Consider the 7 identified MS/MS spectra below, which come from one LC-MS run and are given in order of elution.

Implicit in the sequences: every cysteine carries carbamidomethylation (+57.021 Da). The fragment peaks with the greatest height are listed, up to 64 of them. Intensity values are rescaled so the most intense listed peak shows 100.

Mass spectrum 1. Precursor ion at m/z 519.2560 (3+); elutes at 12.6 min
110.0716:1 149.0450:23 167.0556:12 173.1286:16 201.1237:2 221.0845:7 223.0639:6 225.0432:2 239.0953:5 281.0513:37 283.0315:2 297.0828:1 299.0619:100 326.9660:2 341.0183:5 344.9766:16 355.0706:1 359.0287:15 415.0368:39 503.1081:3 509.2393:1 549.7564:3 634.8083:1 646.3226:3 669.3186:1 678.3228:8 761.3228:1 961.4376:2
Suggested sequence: SISAVHSIHDM[Oxidation]SQK - 90%
Intensity explained: 13%
Organism: Vibrio cholerae
Measured neutral mass: 1554.746 Da
Identified fragments:
110.0716 1 imm. H
149.0450 23 ?
167.0556 12 ?
173.1286 16 a2
201.1237 2 b2
221.0845 7 ?
223.0639 6 ?
225.0432 2 ?
239.0953 5 ?
281.0513 37 ?
283.0315 2 ?
297.0828 1 ?
299.0619 100 ?
326.9660 2 ?
341.0183 5 ?
344.9766 16 ?
355.0706 1 ?
359.0287 15 ?
415.0368 39 ?
503.1081 3 ?
509.2393 1 y4
549.7564 3 y9^2
634.8083 1 y11^2
646.3226 3 y12-CH4SO^2
669.3186 1 y12-H2O^2
678.3228 8 y12^2
761.3228 1 y6
961.4376 2 y8

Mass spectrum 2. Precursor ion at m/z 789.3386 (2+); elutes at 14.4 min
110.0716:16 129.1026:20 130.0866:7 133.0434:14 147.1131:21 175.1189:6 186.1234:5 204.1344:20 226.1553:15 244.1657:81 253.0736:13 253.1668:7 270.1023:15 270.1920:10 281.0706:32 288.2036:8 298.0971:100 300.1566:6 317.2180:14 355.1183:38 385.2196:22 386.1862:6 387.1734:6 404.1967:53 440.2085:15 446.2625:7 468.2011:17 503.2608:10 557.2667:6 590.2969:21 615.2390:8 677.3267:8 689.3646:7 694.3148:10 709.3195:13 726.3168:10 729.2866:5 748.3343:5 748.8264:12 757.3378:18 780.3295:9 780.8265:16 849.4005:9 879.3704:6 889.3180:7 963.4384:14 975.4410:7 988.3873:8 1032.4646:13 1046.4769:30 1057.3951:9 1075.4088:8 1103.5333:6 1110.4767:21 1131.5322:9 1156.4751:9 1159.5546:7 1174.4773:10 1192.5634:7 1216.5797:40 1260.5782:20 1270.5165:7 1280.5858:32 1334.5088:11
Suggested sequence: CHGIM[Oxidation]NCVSVCPK - 99%
Intensity explained: 75%
Organism: Vibrio cholerae
Measured neutral mass: 1576.663 Da
Identified fragments:
110.0716 16 imm. H
129.1026 20 y1-H2O
130.0866 7 y1-NH3
133.0434 14 a1
147.1131 21 y1
175.1189 6 ?
186.1234 5 ?
204.1344 20 ?
226.1553 15 y2-H2O
244.1657 81 y2
253.0736 13 ?
253.1668 7 ?
270.1023 15 a2
270.1920 10 ?
281.0706 32 ?
288.2036 8 ?
298.0971 100 b2
300.1566 6 ?
317.2180 14 ?
355.1183 38 b3
385.2196 22 ?
386.1862 6 y3-H2O
387.1734 6 y3-NH3
404.1967 53 y3
440.2085 15 a4
446.2625 7 ?
468.2011 17 b4
503.2608 10 y4
557.2667 6 ?
590.2969 21 y5
615.2390 8 b5
677.3267 8 y12-CH4SO^2
689.3646 7 y6
694.3148 10 ?
709.3195 13 y12^2
726.3168 10 ?
729.2866 5 b6
748.3343 5 ?
748.8264 12 ?
757.3378 18 precursor-CH4SO^2
780.3295 9 precursor-H2O^2
780.8265 16 precursor-NH3^2
849.4005 9 y7
879.3704 6 ?
889.3180 7 b7
963.4384 14 y8
975.4410 7 ?
988.3873 8 b8
1032.4646 13 ?
1046.4769 30 y9-CH4SO
1057.3951 9 b9-H2O
1075.4088 8 b9
1103.5333 6 ?
1110.4767 21 y9
1131.5322 9 ?
1156.4751 9 b10-H2O
1159.5546 7 y10-CH4SO
1174.4773 10 b10
1192.5634 7 ?
1216.5797 40 y11-CH4SO
1260.5782 20 ?
1270.5165 7 b11-CH4SO
1280.5858 32 y11
1334.5088 11 b11

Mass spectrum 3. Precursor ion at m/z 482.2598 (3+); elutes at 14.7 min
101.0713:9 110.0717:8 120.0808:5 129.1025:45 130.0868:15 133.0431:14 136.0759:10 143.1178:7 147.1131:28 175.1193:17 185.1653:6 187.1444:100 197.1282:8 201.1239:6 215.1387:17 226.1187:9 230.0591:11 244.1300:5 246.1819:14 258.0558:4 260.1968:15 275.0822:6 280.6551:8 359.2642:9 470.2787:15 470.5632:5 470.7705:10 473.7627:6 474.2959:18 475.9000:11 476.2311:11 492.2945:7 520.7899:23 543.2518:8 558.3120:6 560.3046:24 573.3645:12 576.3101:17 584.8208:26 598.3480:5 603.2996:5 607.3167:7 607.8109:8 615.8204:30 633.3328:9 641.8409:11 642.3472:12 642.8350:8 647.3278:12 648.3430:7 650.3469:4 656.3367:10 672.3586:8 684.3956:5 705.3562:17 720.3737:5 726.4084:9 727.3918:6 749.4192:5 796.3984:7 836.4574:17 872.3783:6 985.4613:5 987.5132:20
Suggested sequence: TLDKDGNQVDIVK - 99%
Intensity explained: 43%
Organism: Vibrio cholerae
Measured neutral mass: 1443.758 Da
Identified fragments:
101.0713 9 imm. Q
110.0717 8 ?
120.0808 5 ?
129.1025 45 y1-H2O
130.0868 15 y1-NH3
133.0431 14 ?
136.0759 10 ?
143.1178 7 ?
147.1131 28 y1
175.1193 17 ?
185.1653 6 ?
187.1444 100 a2
197.1282 8 b2-H2O
201.1239 6 ?
215.1387 17 b2
226.1187 9 ?
230.0591 11 ?
244.1300 5 ?
246.1819 14 y2
258.0558 4 ?
260.1968 15 ?
275.0822 6 ?
280.6551 8 ?
359.2642 9 y3
470.2787 15 ?
470.5632 5 ?
470.7705 10 ?
473.7627 6 ?
474.2959 18 y4
475.9000 11 ?
476.2311 11 ?
492.2945 7 ?
520.7899 23 ?
543.2518 8 ?
558.3120 6 y10^2
560.3046 24 ?
573.3645 12 y5
576.3101 17 ?
584.8208 26 ?
598.3480 5 ?
603.2996 5 ?
607.3167 7 y11-NH3^2
607.8109 8 ?
615.8204 30 y11^2
633.3328 9 ?
641.8409 11 ?
642.3472 12 ?
642.8350 8 ?
647.3278 12 ?
648.3430 7 ?
650.3469 4 ?
656.3367 10 ?
672.3586 8 y12^2
684.3956 5 y6-NH3
705.3562 17 ?
720.3737 5 ?
726.4084 9 ?
727.3918 6 ?
749.4192 5 ?
796.3984 7 ?
836.4574 17 ?
872.3783 6 ?
985.4613 5 ?
987.5132 20 y9

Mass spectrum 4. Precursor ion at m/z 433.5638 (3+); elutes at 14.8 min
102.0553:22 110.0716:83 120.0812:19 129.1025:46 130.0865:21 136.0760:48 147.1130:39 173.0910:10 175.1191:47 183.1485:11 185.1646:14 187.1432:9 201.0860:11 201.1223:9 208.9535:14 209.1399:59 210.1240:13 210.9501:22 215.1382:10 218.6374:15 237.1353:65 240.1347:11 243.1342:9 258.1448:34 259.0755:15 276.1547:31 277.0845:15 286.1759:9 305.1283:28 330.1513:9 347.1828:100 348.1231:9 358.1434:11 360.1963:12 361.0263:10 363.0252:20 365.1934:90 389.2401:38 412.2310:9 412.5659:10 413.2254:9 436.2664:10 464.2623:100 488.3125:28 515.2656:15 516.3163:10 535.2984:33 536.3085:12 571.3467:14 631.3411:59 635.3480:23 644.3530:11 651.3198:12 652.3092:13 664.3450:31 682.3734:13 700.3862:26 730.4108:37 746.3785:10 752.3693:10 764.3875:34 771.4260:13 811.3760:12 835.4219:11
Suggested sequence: HVQVAEM[Oxidation]VIEK - 99%
Intensity explained: 68%
Organism: Vibrio cholerae
Measured neutral mass: 1297.670 Da
Identified fragments:
102.0553 22 imm. E
110.0716 83 imm. H
120.0812 19 ?
129.1025 46 y1-H2O
130.0865 21 y1-NH3
136.0760 48 ?
147.1130 39 y1
173.0910 10 internal-AE-CO
175.1191 47 ?
183.1485 11 ?
185.1646 14 ?
187.1432 9 ?
201.0860 11 internal-AE
201.1223 9 ?
208.9535 14 ?
209.1399 59 a2
210.1240 13 ?
210.9501 22 ?
215.1382 10 internal-IE-CO
218.6374 15 ?
237.1353 65 b2
240.1347 11 ?
243.1342 9 internal-IE
258.1448 34 y2-H2O
259.0755 15 internal-EM[Oxidation]-H2O
276.1547 31 y2
277.0845 15 internal-EM[Oxidation]
286.1759 9 ?
305.1283 28 ?
330.1513 9 ?
347.1828 100 b3-H2O
348.1231 9 internal-AEM[Oxidation]
358.1434 11 ?
360.1963 12 internal-M[Oxidation]VI
361.0263 10 ?
363.0252 20 ?
365.1934 90 b3
389.2401 38 y3
412.2310 9 precursor-CH4SO^3
412.5659 10 precursor-CH4SO^3 M+1
413.2254 9 ?
436.2664 10 a4
464.2623 100 b4
488.3125 28 y4
515.2656 15 ?
516.3163 10 ?
535.2984 33 b5
536.3085 12 ?
571.3467 14 y5-CH4SO
631.3411 59 ?
635.3480 23 y5
644.3530 11 ?
651.3198 12 ?
652.3092 13 ?
664.3450 31 b6
682.3734 13 ?
700.3862 26 y6-CH4SO
730.4108 37 ?
746.3785 10 y6-H2O
752.3693 10 ?
764.3875 34 y6
771.4260 13 y7-CH4SO
811.3760 12 b7
835.4219 11 y7

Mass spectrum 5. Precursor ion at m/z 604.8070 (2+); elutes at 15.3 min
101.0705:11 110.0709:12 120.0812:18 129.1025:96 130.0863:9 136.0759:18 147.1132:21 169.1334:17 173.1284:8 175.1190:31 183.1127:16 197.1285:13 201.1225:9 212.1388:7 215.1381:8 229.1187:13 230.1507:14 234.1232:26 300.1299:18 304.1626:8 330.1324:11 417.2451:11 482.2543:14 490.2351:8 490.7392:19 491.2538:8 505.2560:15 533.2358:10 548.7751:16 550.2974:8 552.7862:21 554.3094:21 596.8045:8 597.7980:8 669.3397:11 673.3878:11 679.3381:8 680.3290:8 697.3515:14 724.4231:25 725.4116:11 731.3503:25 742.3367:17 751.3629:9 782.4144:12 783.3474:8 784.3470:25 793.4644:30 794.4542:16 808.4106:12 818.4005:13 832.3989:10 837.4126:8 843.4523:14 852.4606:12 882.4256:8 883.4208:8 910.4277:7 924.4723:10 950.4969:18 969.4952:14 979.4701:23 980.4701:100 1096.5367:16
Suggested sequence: TKPVYDLGCR - 90%
Intensity explained: 12%
Organism: Vibrio cholerae
Measured neutral mass: 1207.599 Da
Identified fragments:
101.0705 11 ?
110.0709 12 ?
120.0812 18 ?
129.1025 96 ?
130.0863 9 ?
136.0759 18 imm. Y
147.1132 21 ?
169.1334 17 ?
173.1284 8 ?
175.1190 31 y1
183.1127 16 ?
197.1285 13 ?
201.1225 9 ?
212.1388 7 b2-H2O
215.1381 8 ?
229.1187 13 ?
230.1507 14 b2
234.1232 26 ?
300.1299 18 ?
304.1626 8 ?
330.1324 11 ?
417.2451 11 ?
482.2543 14 ?
490.2351 8 y8^2
490.7392 19 ?
491.2538 8 ?
505.2560 15 y4
533.2358 10 ?
548.7751 16 ?
550.2974 8 ?
552.7862 21 ?
554.3094 21 ?
596.8045 8 ?
597.7980 8 ?
669.3397 11 ?
673.3878 11 ?
679.3381 8 ?
680.3290 8 ?
697.3515 14 ?
724.4231 25 ?
725.4116 11 ?
731.3503 25 ?
742.3367 17 ?
751.3629 9 ?
782.4144 12 ?
783.3474 8 y6
784.3470 25 ?
793.4644 30 ?
794.4542 16 ?
808.4106 12 ?
818.4005 13 ?
832.3989 10 ?
837.4126 8 ?
843.4523 14 ?
852.4606 12 ?
882.4256 8 ?
883.4208 8 ?
910.4277 7 ?
924.4723 10 ?
950.4969 18 ?
969.4952 14 ?
979.4701 23 y8
980.4701 100 ?
1096.5367 16 ?

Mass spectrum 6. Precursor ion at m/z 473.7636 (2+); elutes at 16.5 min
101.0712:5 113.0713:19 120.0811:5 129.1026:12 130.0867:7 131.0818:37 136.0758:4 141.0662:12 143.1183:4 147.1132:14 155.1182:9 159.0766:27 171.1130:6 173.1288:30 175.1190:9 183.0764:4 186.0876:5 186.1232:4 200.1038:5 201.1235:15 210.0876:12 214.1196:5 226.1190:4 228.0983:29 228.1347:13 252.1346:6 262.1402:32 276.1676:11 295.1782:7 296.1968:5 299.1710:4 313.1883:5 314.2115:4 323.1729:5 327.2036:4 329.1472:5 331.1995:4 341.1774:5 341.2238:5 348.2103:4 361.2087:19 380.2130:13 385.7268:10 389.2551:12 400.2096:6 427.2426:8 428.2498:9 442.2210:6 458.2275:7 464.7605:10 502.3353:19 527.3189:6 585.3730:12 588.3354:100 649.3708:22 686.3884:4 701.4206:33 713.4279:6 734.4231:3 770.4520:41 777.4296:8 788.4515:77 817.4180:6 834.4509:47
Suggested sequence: GTSLLNVDK - 99%
Intensity explained: 58%
Organism: Vibrio cholerae
Measured neutral mass: 945.513 Da
Identified fragments:
101.0712 5 ?
113.0713 19 ?
120.0811 5 ?
129.1026 12 y1-H2O
130.0867 7 y1-NH3
131.0818 37 a2
136.0758 4 ?
141.0662 12 b2-H2O
143.1183 4 ?
147.1132 14 y1
155.1182 9 ?
159.0766 27 b2
171.1130 6 ?
173.1288 30 internal-SL-CO
175.1190 9 ?
183.0764 4 ?
186.0876 5 ?
186.1232 4 internal-NV-CO
200.1038 5 ?
201.1235 15 internal-SL
210.0876 12 ?
214.1196 5 internal-NV
226.1190 4 ?
228.0983 29 b3-H2O
228.1347 13 internal-LN
252.1346 6 ?
262.1402 32 y2
276.1676 11 ?
295.1782 7 ?
296.1968 5 ?
299.1710 4 ?
313.1883 5 ?
314.2115 4 ?
323.1729 5 ?
327.2036 4 internal-LNV
329.1472 5 internal-NVD
331.1995 4 ?
341.1774 5 ?
341.2238 5 ?
348.2103 4 ?
361.2087 19 y3
380.2130 13 ?
385.7268 10 y7-H2O^2
389.2551 12 ?
400.2096 6 ?
427.2426 8 ?
428.2498 9 internal-SLLN
442.2210 6 ?
458.2275 7 y4-NH3
464.7605 10 precursor-H2O^2
502.3353 19 ?
527.3189 6 ?
585.3730 12 ?
588.3354 100 y5
649.3708 22 ?
686.3884 4 ?
701.4206 33 y6
713.4279 6 ?
734.4231 3 ?
770.4520 41 ?
777.4296 8 ?
788.4515 77 y7
817.4180 6 ?
834.4509 47 ?

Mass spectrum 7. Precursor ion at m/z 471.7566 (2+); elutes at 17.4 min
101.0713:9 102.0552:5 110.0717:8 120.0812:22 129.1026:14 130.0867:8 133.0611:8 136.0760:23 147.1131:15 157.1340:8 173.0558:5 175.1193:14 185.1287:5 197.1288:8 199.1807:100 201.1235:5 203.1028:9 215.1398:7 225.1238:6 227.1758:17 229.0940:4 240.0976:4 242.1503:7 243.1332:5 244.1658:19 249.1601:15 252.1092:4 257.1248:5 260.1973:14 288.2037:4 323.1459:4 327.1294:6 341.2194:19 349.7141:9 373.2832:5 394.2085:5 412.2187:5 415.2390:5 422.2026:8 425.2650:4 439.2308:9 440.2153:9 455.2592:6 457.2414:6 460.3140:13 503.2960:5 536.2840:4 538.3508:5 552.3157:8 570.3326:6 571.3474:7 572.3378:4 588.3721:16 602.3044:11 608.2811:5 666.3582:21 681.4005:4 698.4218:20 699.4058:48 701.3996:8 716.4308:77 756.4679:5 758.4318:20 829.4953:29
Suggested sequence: YLYLSQR - 90%
Intensity explained: 14%
Organism: Vibrio cholerae
Measured neutral mass: 941.499 Da
Identified fragments:
101.0713 9 imm. Q
102.0552 5 ?
110.0717 8 ?
120.0812 22 ?
129.1026 14 ?
130.0867 8 ?
133.0611 8 ?
136.0760 23 imm. Y
147.1131 15 ?
157.1340 8 ?
173.0558 5 ?
175.1193 14 y1
185.1287 5 ?
197.1288 8 ?
199.1807 100 ?
201.1235 5 ?
203.1028 9 ?
215.1398 7 ?
225.1238 6 ?
227.1758 17 ?
229.0940 4 ?
240.0976 4 ?
242.1503 7 ?
243.1332 5 ?
244.1658 19 ?
249.1601 15 a2
252.1092 4 ?
257.1248 5 ?
260.1973 14 ?
288.2037 4 ?
323.1459 4 ?
327.1294 6 ?
341.2194 19 ?
349.7141 9 ?
373.2832 5 ?
394.2085 5 ?
412.2187 5 a3
415.2390 5 ?
422.2026 8 b3-H2O
425.2650 4 ?
439.2308 9 ?
440.2153 9 b3
455.2592 6 ?
457.2414 6 ?
460.3140 13 ?
503.2960 5 y4
536.2840 4 ?
538.3508 5 ?
552.3157 8 ?
570.3326 6 ?
571.3474 7 ?
572.3378 4 ?
588.3721 16 ?
602.3044 11 ?
608.2811 5 ?
666.3582 21 y5
681.4005 4 ?
698.4218 20 ?
699.4058 48 ?
701.3996 8 ?
716.4308 77 ?
756.4679 5 ?
758.4318 20 ?
829.4953 29 ?
Likely co-fragmented peptide: LIQQSILK (2+), giving y1 147.1131, b2 227.1758, y2 260.1973, y3 373.2832, y4 460.3140, y5 588.3721, y6 716.4308

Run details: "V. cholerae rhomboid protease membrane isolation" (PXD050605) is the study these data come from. Biological source: Vibrio cholerae O1 biovar El Tor str. N16961. Cells lysed by French Press, membranes pelleted by ultracentrifugation, SDS-PAGE gel cut into 10 bands, in-gel trypsin digestion, nanoLC-MS/MS on Orbitrap Fusion Lumos, data-dependent acquisition. Recorded for this sample: strain: N16961; material: membrane fraction; fraction: gel band 10. Digestion enzyme: trypsin. Mass spectrometer: Orbitrap Fusion Lumos.